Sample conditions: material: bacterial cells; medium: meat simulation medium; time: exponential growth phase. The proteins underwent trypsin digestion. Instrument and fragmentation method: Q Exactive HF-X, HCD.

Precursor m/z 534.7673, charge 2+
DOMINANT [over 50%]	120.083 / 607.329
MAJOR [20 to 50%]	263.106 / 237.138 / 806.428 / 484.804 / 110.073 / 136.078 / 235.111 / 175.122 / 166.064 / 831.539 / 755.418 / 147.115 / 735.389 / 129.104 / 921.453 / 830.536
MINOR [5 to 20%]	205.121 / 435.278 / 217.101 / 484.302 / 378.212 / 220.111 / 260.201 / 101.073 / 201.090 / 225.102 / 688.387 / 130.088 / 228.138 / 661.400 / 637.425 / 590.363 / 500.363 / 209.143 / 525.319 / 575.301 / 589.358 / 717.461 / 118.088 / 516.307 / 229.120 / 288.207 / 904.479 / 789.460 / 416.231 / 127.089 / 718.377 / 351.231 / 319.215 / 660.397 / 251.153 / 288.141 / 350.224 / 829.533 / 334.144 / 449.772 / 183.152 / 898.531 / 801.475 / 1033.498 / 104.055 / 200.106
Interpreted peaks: imm F 120.083; y5 607.329; b2 263.106; y7 806.428; a2 235.111; y1 175.122; y6 735.389; y8 921.453; y3 435.278; imm Q 101.073; y2 288.207; b3 334.144
Top candidate: FDAQGDFIR
Match confidence: confident
Elemental formula: C48H69N13O15 | Monoisotopic mass: 1067.5036 Da | Order not shown by the fragments: G5-D6